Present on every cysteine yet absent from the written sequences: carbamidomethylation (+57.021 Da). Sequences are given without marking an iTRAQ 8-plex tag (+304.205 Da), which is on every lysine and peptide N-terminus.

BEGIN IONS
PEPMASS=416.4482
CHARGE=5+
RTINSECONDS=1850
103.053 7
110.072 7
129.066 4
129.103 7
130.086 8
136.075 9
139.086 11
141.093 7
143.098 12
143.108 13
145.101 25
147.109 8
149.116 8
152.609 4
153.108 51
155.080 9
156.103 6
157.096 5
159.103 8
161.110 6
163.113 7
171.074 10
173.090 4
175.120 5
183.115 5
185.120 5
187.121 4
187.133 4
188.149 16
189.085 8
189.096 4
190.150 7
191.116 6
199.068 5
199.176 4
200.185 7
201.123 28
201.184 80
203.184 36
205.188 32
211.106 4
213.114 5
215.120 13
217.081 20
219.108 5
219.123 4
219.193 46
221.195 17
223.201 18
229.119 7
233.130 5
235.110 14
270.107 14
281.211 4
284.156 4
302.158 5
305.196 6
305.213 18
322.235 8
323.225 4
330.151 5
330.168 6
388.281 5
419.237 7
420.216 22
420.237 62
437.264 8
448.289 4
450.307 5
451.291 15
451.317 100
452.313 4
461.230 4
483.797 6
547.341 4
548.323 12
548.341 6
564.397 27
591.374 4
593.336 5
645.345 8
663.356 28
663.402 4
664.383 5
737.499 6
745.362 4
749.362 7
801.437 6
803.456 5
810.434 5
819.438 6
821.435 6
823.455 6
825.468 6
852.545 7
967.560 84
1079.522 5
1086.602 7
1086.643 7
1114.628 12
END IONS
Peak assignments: 451.317 (y1 +K), 564.397 (y2 +I), 420.237 (b1 +D), 967.560 (b3 +KD), 1114.628 (b4 +F), 593.336 (b5²⁺ +A), 305.213 (whole tag)
Proposed sequence: DKDFATDIIK
Probability: 99%
Modified residues: only the fixed ones; Theoretical neutral mass: 2077.2187 Da; Organism: Felis catus

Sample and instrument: Sample origin: Felis catus. The sample: time: 7 days post-infection. Proteolysis was carried out with trypsin. Instrument of acquisition: TripleTOF 5600.